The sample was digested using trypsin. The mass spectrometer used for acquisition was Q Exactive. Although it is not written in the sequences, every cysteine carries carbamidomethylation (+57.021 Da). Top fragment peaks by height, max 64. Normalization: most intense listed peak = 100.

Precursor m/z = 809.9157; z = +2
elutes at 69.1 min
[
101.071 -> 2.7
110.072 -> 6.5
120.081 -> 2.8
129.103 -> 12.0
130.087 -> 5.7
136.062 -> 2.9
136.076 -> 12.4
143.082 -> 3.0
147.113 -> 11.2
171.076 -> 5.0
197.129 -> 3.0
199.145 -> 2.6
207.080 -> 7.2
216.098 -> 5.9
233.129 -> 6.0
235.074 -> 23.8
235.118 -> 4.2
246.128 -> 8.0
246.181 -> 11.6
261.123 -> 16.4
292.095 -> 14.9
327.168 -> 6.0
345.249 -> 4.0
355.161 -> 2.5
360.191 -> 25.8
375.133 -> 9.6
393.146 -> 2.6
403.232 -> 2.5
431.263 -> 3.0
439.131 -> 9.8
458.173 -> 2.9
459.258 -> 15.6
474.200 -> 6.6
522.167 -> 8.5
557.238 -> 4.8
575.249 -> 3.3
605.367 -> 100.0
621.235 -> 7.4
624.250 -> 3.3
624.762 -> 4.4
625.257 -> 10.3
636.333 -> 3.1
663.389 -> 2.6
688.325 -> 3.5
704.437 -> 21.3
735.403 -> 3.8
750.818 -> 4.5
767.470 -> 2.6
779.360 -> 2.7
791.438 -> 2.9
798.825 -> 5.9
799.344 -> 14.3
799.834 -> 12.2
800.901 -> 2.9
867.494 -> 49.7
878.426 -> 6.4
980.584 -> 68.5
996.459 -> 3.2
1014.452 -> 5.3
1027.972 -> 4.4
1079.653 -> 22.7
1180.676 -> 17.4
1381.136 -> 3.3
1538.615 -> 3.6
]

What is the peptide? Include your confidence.
1. M[Oxidation]SGM[Oxidation]TVLYVPYVVK (99%)

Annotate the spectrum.
129.103 is y1-H2O; 130.087 is y1-NH3; 136.076 is imm(Y); 147.113 is y1; 171.076 is b2-CH4SO; 197.129 is internal VP; 199.145 is internal VV; 207.080 is a2; 233.129 is internal PY-CO; 235.074 is b2; 246.181 is y2; 261.123 is internal PY; 292.095 is b3; 345.249 is y3; 360.191 is internal YVP; 375.133 is b4-CH4SO; 393.146 is internal SGM[Oxidation]T; 439.131 is b4; 459.258 is internal VPYV; 522.167 is b5-H2O; 575.249 is b6-CH4SO; 605.367 is y5; 621.235 is b6-H2O; 704.437 is y6; 800.901 is parent-H2O^2; 867.494 is y7; 980.584 is y8; 996.459 is b9-H2O; 1014.452 is b9; 1079.653 is y9; 1180.676 is y10

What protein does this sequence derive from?
Dynein axonemal heavy chain 2 (kl-2, Q5LJP0), residues 153 to 166; the same sequence is also encoded elsewhere (other genes: 1).

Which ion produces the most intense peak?
m/z: 605.367 | Ion: y5 | Description: the last 5 residues (PYVVK), charge 1+